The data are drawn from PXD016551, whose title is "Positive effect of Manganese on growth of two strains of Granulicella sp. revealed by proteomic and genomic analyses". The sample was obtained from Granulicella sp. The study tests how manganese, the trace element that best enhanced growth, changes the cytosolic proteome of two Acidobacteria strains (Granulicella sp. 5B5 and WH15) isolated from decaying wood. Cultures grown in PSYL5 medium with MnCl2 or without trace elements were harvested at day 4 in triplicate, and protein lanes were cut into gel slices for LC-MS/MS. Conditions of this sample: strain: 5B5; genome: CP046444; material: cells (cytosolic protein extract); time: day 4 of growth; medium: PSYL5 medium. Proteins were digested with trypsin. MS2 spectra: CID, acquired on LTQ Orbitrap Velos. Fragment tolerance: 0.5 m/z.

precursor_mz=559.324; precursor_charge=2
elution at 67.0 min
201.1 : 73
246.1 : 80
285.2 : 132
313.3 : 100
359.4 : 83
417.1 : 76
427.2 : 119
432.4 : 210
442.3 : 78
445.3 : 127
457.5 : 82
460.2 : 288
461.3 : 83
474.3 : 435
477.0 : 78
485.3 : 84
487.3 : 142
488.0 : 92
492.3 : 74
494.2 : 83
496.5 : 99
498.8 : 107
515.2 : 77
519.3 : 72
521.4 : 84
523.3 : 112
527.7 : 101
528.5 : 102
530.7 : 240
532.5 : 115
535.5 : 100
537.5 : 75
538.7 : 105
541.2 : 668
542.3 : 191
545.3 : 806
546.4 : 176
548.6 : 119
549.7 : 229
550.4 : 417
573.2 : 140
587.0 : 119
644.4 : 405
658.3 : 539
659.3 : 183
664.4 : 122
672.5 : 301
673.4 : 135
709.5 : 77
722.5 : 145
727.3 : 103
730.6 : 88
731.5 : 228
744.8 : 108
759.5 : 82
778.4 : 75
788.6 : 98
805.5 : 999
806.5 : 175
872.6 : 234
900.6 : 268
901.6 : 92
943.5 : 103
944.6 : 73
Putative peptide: GAAIFLADLAR
Confidence: 99%
Matched intensity: 49%
Bonds covered: 7 of 10
Source protein: Hypoxanthine phosphoribosyltransferase (GRAN_0186, A0A4Q0T5I0)
Location: 43-53
Precursor neutral mass: 1116.633 Da
Order taken from the database: G1-I4
Fragment matches:
201.1 : 73 "?"
246.1 : 80 "y2"
285.2 : 132 "a4"
313.3 : 100 "b4"
359.4 : 83 "y3"
417.1 : 76 "?"
427.2 : 119 "?"
432.4 : 210 "?"
442.3 : 78 "b5-H2O"
445.3 : 127 "?"
457.5 : 82 "?"
460.2 : 288 "b5"
461.3 : 83 "b5 isotope"
474.3 : 435 "y4"
477.0 : 78 "?"
485.3 : 84 "?"
487.3 : 142 "?"
488.0 : 92 "?"
492.3 : 74 "?"
494.2 : 83 "?"
496.5 : 99 "?"
498.8 : 107 "?"
515.2 : 77 "?"
519.3 : 72 "?"
521.4 : 84 "?"
523.3 : 112 "?"
527.7 : 101 "?"
528.5 : 102 "?"
530.7 : 240 "?"
532.5 : 115 "?"
535.5 : 100 "?"
537.5 : 75 "?"
538.7 : 105 "?"
541.2 : 668 "?"
542.3 : 191 "?"
545.3 : 806 "y5"
546.4 : 176 "y5 isotope"
548.6 : 119 "?"
549.7 : 229 "?"
550.4 : 417 "p-H2O^2+"
573.2 : 140 "b6"
587.0 : 119 "?"
644.4 : 405 "b7"
658.3 : 539 "y6"
659.3 : 183 "y6 isotope"
664.4 : 122 "?"
672.5 : 301 "?"
673.4 : 135 "?"
709.5 : 77 "?"
722.5 : 145 "?"
727.3 : 103 "?"
730.6 : 88 "?"
731.5 : 228 "?"
744.8 : 108 "?"
759.5 : 82 "b8"
778.4 : 75 "?"
788.6 : 98 "?"
805.5 : 999 "y7"
806.5 : 175 "y7 isotope"
872.6 : 234 "b9"
900.6 : 268 "?"
901.6 : 92 "?"
943.5 : 103 "b10"
944.6 : 73 "b10 isotope"